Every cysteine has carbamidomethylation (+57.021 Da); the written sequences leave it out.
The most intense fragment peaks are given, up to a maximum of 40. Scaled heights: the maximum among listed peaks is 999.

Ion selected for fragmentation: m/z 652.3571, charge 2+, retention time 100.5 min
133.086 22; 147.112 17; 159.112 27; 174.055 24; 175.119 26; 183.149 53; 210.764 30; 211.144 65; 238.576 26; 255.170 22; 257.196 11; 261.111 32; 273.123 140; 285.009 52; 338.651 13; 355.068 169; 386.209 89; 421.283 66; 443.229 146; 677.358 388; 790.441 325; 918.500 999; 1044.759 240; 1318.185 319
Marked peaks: y1 175.12 | int PL-28 183.15 | int PL 211.14 | b2 273.12 | b3 386.21 | b4 443.23 | y6 677.36 | y7 790.44 | y9 918.50
Peptide call: [Formyl]-FPLGALSSITNR - 0.85
PTMs: formylation on the N-terminus
Calculated mass: 1302.6932 Da
Precursor error: +4.9 ppm
Matched intensity: 68%
Bonds covered: 6 of 11
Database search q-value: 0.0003
Protein: Uncharacterized protein (CHLRE_01g020350v5, A8HPU2)
Position in protein: 91-102
Measured neutral mass: 1302.700 Da
Residues the ladder does not order: F1-P2, S7-N11

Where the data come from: Organism of origin: Chlamydomonas reinhardtii. Sample details: material: cells, membrane-enriched pellet; treatment: control (UV-B blocked); time: 16 h; medium: High Salt Medium. Peptides were produced with trypsin as the protease. Spectra were acquired on Q Exactive HF.